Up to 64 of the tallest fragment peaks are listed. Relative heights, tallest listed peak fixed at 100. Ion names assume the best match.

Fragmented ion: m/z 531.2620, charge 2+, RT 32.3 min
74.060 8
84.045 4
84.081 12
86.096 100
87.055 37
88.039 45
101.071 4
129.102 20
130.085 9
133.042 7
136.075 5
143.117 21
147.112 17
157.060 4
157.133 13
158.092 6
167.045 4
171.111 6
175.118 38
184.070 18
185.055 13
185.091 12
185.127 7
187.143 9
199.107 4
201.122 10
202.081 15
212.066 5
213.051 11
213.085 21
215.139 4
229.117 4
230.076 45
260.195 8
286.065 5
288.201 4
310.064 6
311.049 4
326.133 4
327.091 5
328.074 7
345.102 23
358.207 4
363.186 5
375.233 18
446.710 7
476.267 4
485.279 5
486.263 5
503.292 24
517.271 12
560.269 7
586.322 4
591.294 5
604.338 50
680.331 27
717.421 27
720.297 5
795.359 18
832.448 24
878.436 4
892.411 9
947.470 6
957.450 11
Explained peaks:
74.060,immonium T
84.045,immonium Q-17
86.096,immonium L/I
87.055,a1
88.039,immonium D
101.071,immonium Q
158.092,y1-17
175.118,y1
187.143,internal LT-28
201.122,internal SL
202.081,a2
212.066,b2-18
213.051,b2-17
215.139,internal LT
229.117,internal DL
230.076,b2
288.201,y2
327.091,b3-18
328.074,b3-17
345.102,b3
358.207,y3-17
375.233,y3
485.279,y4-18
486.263,y4-17
503.292,y4
586.322,y5-18
604.338,y5
717.421,y6
832.448,y7
947.470,y8
Plausible peptides:
1. NDDLTQSLR	0.99
Modified residues: none | Molecular formula: C42H72N14O18 | Monoisotopic mass: 1060.5149 Da | Matched intensity: 63% | Cleavages seen: 8 of 8 | Source protein: Guanylate kinase (gmk, A0A0K2GC13) | Taxon: Nitrospira moscoviensis | Precursor neutral mass: 1060.509 Da | Order not fixed by the main ion series: none

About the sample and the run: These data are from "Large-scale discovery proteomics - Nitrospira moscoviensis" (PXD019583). The sample derives from Nitrospira moscoviensis. Sample conditions: run type: fraction series; strain: M-1; genome: NZ_CP011801.1; material: cells; medium: NOB mineral salts medium with nitrite; setting: membrane bioreactor, steady state; extract: soluble protein fraction, high pH reversed-phase fractionated; fraction: high pH fraction 2. For digestion, trypsin was used. Acquisition was done on Q Exactive.